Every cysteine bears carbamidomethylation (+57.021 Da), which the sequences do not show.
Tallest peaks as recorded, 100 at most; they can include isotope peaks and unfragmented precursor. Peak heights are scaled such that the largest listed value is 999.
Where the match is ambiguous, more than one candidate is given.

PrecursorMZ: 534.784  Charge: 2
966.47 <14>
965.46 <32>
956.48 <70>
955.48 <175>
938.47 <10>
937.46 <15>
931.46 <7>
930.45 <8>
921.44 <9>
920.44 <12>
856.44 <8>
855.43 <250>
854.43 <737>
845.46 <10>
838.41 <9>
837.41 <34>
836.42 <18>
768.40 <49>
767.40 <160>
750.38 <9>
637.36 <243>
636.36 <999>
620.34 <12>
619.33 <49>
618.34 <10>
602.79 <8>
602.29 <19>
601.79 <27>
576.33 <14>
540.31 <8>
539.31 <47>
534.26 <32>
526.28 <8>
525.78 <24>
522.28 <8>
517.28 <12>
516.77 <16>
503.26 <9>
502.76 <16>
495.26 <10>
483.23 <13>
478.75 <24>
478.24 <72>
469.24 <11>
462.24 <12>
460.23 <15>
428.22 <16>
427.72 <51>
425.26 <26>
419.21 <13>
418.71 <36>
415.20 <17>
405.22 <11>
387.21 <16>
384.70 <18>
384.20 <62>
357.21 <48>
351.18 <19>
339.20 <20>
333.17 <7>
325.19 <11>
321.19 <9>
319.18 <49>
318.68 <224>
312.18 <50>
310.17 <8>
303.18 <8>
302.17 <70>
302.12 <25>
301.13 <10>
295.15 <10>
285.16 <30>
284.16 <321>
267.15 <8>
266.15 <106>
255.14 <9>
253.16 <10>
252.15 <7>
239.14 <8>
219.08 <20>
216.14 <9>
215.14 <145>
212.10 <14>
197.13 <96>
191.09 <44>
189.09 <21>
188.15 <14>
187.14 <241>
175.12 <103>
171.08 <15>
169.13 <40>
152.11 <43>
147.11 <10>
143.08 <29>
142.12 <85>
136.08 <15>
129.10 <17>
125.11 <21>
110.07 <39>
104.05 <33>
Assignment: LTSMPNLHR (near certain, 99%)
Modified residues: none | Monoisotopic mass: 1067.5546 Da | Matched intensity: 85% | Bond coverage: 8 of 8 | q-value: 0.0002 | Species: Vibrio cholerae
Fragment assignments:
  104.05 M immonium
  110.07 H immonium
  171.08 internal TS-H2O
  175.12 y1
  187.14 a2
  188.15 a2 isotope
  189.09 internal TS
  191.09 internal SM-CO
  197.13 b2-H2O
  212.10 internal PN
  215.14 b2
  216.14 b2 isotope
  219.08 internal SM
  284.16 b3-H2O
  285.16 b3-H2O isotope
  295.15 y2-NH3
  302.17 b3
  303.18 b3 isotope
  310.17 y5-NH3++
  312.18 y2
  318.68 y5++
  319.18 y5++ isotope
  325.19 internal PNL
  384.20 y6++
  384.70 y6++ isotope
  415.20 b4-H2O
  418.71 y7-H2O++
  419.21 y7-H2O++ isotope
  425.26 y3
  427.72 y7++
  428.22 y7++ isotope
  469.24 y8-H2O++
  478.24 y8++
  478.75 y8++ isotope
  522.28 y4-NH3
  525.78 prec-H2O++
  526.28 prec-NH3++
  539.31 y4
  540.31 y4 isotope
  619.33 y5-NH3
  620.34 y5-NH3 isotope
  636.36 y5
  637.36 y5 isotope
  750.38 y6-NH3
  767.40 y6
  768.40 y6 isotope
  836.42 y7-H2O
  837.41 y7-NH3
  838.41 y7-NH3 isotope
  854.43 y7
  855.43 y7 isotope
  856.44 y7 2nd isotope
  937.46 y8-H2O
  938.47 y8-H2O isotope
  955.48 y8
  956.48 y8 isotope

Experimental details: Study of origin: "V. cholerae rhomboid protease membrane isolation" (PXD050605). Species of origin: Vibrio cholerae O1 biovar El Tor str. N16961. The sample: strain: N16961; material: membrane fraction; fraction: gel band 10. The peptides come from proteins digested with trypsin. MS used: Orbitrap Fusion Lumos.